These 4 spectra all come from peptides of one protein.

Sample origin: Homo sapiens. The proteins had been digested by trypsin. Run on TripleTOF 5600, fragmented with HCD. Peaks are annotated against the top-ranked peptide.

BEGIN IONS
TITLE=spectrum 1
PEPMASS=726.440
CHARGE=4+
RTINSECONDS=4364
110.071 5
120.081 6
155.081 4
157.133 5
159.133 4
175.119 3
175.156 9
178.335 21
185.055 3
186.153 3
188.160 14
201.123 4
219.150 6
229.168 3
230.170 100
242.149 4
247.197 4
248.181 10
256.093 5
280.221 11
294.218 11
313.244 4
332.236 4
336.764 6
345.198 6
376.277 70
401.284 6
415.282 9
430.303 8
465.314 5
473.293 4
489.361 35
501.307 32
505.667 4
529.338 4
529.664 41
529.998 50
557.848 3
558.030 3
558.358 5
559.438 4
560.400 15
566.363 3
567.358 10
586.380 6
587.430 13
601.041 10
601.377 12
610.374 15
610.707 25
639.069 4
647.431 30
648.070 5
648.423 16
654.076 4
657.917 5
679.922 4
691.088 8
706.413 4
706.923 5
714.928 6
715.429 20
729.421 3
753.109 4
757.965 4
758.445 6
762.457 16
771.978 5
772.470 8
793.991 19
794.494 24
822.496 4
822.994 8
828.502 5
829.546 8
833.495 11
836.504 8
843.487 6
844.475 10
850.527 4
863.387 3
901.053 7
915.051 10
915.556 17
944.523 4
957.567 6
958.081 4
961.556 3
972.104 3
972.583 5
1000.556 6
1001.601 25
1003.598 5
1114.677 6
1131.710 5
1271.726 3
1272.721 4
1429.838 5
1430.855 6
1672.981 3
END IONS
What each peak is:
376.277	y1
489.361	y2
560.400	y3
647.431	y4
762.457	y5
833.495	y6
961.556	y7
587.430	b1
294.218	b1^2+
415.282	b3^2+
1001.601	b5
501.307	b5^2+
557.848	b6^2+
793.991	b8^2+
529.664	b8^3+
850.527	b9^2+
567.358	b9^3+
915.051	b10^2+
610.374	b10^3+
648.070	b11^3+
944.523	y7-17
559.438	a1
586.380	DLK(+229.16) internal
230.170	intact tag
529.998	b8^3+ M+1
610.707	b10^3+ M+1
794.494	b8^2+ M+1
915.556	b10^2+ M+1
Top candidate: (+229.16)-K(+229.16)LEGDLK(+229.16)DLELQADSAIK(+229.16)
Probability correct: 99%
Next best: none close

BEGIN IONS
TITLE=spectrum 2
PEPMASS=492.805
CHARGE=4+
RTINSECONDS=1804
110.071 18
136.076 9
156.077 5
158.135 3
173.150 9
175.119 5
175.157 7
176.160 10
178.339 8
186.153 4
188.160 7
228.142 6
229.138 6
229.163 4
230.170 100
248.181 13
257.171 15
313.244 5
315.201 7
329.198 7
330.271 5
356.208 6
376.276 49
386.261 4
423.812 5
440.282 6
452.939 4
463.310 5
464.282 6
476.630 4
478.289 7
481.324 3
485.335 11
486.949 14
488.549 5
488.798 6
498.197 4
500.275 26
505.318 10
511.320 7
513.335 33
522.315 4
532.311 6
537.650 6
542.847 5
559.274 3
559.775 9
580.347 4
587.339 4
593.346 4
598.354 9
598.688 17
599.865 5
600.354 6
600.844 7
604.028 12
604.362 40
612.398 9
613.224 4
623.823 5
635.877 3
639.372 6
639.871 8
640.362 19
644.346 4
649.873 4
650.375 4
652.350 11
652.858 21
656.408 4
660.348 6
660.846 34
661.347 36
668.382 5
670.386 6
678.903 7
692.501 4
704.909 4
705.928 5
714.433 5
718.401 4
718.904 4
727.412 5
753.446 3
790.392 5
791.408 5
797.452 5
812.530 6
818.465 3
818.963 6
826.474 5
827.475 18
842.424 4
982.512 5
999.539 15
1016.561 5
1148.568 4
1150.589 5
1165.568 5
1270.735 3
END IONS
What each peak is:
376.276	y1
513.335	y2
257.171	y2^2+
612.398	y3
485.335	y4^2+
542.847	y5^2+
599.865	y6^2+
656.408	y7^2+
329.198	b4^2+
999.539	b7
500.275	b7^2+
678.903	b8^2+
452.939	b8^3+
440.282	b2-17
511.320	b3-17
639.372	b4-18
640.362	b4-17
753.446	b5-17
982.512	b7-17
670.386	b8-17^2+
488.549	precursor-17^4+
587.339	NDK(+229.16) internal
110.071	imm H
230.170	intact tag
488.798	precursor-17^4+ M+1
Top candidate: (+229.16)-ARAELNDK(+229.16)VHK(+229.16)
Probability correct: 99%
Next best: none close

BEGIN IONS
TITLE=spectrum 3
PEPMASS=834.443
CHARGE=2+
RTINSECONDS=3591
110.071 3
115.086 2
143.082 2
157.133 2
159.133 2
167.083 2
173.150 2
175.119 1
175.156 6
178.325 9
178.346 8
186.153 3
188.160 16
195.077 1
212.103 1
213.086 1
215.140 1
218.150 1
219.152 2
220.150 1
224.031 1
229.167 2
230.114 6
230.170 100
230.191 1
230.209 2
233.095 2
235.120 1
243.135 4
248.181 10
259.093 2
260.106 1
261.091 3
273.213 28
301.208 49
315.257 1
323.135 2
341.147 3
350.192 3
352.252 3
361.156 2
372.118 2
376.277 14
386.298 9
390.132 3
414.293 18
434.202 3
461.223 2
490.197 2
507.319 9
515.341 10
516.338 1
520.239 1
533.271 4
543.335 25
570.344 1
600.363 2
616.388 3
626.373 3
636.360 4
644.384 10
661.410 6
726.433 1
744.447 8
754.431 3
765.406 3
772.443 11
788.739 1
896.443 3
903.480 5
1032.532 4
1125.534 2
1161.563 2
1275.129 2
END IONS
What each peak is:
376.277	y1
507.319	y2
636.360	y3
765.406	y4
896.443	y5
301.208	b1
414.293	b2
543.335	b3
644.384	b4
772.443	b5
903.480	b6
1032.532	b7
1161.563	b8
626.373	b4-18
754.431	b5-18
273.213	a1
386.298	a2
515.341	a3
616.388	a4
744.447	a5
212.103	TQ-18 internal
215.140	LE-28 internal
230.114	TQ internal
233.095	ME-28 internal
243.135	LE internal
259.093	EE internal
260.106	QM internal
261.091	ME internal
361.156	TQM internal
390.132	MEE internal
490.197	ETQM internal
230.170	intact tag
Top candidate: (+229.16)-ALETQMEEMK(+229.16)
Probability correct: 99%
Next best: none close

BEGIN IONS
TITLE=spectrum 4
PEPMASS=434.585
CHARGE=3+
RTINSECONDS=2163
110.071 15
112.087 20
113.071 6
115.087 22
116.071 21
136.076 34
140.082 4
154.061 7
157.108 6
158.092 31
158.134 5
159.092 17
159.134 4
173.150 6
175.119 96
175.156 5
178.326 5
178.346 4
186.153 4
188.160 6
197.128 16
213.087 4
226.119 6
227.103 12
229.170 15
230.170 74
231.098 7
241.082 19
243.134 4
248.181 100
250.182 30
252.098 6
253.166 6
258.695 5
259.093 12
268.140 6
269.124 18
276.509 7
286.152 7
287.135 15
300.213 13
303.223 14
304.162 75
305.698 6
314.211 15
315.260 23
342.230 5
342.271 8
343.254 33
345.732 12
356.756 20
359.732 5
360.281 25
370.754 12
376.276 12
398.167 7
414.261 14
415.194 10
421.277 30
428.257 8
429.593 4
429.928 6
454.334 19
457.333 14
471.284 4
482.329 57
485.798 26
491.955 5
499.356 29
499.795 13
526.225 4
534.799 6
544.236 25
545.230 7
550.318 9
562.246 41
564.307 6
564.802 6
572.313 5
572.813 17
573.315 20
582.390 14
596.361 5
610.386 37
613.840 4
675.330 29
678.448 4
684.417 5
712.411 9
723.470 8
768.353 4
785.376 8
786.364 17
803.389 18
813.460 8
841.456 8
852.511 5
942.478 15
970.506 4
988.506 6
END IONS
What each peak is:
175.119	y1
304.162	y2
562.246	y4
675.330	y5
803.389	y6
343.254	b1
499.356	b2
250.182	b2^2+
314.211	b3^2+
370.754	b4^2+
499.795	b6^2+
157.108	y1-18
158.092	y1-17
286.152	y2-18
287.135	y2-17
415.194	y3-18
544.236	y4-18
785.376	y6-18
786.364	y6-17
482.329	b2-17
610.386	b3-17
305.698	b3-17^2+
723.470	b4-17
852.511	b5-17
315.260	a1
231.098	EE-28 internal
241.082	EE-18 internal
243.134	LE internal
259.093	EE internal
112.087	imm R-17
230.170	intact tag
Top candidate: (+229.16)-LRQLEEER
Probability correct: 99%
Next best: none close

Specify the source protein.
Myosin-11 (MYH11, P35749).